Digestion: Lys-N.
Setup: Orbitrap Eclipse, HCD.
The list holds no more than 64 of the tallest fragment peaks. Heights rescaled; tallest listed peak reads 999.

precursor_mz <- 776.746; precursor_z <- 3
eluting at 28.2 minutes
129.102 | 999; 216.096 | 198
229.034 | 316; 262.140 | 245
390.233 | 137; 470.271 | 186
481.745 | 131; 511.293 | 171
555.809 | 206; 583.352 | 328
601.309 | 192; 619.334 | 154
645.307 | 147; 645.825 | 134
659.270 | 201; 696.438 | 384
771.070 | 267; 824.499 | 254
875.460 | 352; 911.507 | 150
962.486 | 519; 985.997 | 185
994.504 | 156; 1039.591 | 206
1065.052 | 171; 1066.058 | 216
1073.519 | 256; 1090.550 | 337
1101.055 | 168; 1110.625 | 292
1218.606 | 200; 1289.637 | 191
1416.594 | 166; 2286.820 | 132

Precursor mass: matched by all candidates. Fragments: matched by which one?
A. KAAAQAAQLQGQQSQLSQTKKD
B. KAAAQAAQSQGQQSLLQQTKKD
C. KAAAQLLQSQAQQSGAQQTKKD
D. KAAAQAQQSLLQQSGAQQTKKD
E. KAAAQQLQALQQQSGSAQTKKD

The answer is C. Matching b and y ions: 6 for A, 5 for B, 17 for C, 12 for D and 5 for E.

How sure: 99%
Ion assignments: 262.14 is y2, 390.23 is y3, 619.33 is y5, 875.46 is y8, 962.49 is y9, 481.75 is y9++, 1090.55 is y10, 1218.61 is y11, 1289.64 is y12, 1065.05 is y20++, 470.27 is b5, 583.35 is b6, 696.44 is b7, 824.50 is b8, 1039.59 is b10, 1110.63 is b11, 555.81 is b11++, 1073.52 is y10-NH3, 511.29 is b10-H2O++, 771.07 is precursor-NH3+++, 216.10 is internal QS